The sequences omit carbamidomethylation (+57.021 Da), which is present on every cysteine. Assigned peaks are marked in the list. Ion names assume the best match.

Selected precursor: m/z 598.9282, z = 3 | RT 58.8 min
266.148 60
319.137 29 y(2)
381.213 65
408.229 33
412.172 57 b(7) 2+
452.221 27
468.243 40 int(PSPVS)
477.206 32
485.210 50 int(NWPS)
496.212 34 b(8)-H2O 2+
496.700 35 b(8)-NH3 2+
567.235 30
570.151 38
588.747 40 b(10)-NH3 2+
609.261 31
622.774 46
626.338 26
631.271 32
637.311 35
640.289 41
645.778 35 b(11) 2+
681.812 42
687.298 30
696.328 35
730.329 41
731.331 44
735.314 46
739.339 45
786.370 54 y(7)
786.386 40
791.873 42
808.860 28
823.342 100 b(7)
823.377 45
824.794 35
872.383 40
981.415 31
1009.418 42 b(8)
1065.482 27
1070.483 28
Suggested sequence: HHEGFTNWPSPVSWN - 75%
Precursor neutral mass: 1793.763 Da

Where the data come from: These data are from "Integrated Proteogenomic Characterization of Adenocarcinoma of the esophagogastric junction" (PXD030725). Organism(s): Homo sapiens. Experimental condition: material: esophagogastric junction tissue. Proteins were proteolysed with trypsin. The instrument used was autoflex.